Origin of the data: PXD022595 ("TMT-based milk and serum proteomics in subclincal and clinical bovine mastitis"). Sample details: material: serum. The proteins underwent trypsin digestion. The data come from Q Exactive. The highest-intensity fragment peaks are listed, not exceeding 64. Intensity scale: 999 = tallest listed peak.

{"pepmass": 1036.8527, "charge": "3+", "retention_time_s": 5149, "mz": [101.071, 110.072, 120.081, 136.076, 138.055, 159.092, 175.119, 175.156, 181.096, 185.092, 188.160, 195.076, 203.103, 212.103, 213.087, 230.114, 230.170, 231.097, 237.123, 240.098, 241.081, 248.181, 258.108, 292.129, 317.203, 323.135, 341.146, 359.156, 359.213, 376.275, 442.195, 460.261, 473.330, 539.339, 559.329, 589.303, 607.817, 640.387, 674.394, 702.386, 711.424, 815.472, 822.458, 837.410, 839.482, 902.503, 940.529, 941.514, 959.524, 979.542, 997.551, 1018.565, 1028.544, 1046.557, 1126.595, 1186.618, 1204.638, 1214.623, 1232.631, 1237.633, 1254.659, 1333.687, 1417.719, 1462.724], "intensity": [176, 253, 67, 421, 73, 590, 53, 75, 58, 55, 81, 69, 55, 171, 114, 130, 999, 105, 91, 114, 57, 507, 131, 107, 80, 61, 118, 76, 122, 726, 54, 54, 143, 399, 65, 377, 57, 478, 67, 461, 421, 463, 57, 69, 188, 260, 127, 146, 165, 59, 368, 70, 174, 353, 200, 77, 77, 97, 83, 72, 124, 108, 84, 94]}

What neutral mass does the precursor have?
A neutral mass of 3107.536 Da follows from (m/z − 1.00728) × 3.

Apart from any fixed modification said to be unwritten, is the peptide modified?
Yes. Modification entry: a TMT 6/10/11-plex tag on the N-terminus and a TMT 6/10/11-plex tag on K23.

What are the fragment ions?
101.071  immonium Q
136.076  immonium Y
159.092  immonium W
203.103  int(TE-CO)
212.103  int(QT-H2O)
213.087  int(TE-H2O)
230.114  int(QT)
230.170  whole tag
231.097  int(TE)
240.098  int(EQ-H2O)
258.108  int(EQ)
292.129  int(YQ)
341.146  int(TEQ-H2O)
359.156  int(TEQ)
359.213  b1
376.275  y1
460.261  b2
539.339  y2
589.303  b3
640.387  y3
674.394  a4
702.386  b4
711.424  y4
815.472  b5
822.458  y5-NH3
839.482  y5
902.503  b6
940.529  y6
941.514  b7-H2O
959.524  b7
979.542  y7-H2O
997.551  y7
1018.565  a8
1028.544  b8-H2O
1046.557  b8
1126.595  y8
1204.638  a9
1214.623  b9-H2O
1232.631  b9
1237.633  y9-NH3
1254.659  y9
1333.687  b10
1417.719  y10
1462.724  b11

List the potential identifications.
- (tmt)-ETEILSGSWTEQTYQEGTQATYK(tmt) - 0.99

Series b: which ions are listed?
b1, b2, b3, b4, b5, b6, b7, b8, b9, b10 and b11.

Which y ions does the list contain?
y1, y2, y3, y4, y5, y6, y7, y8, y9 and y10.

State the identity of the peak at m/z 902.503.
The signal at m/z 902.503 corresponds to b6, namely the first 6 residues (ETEILS), charge 1+.

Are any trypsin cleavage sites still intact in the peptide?
None present.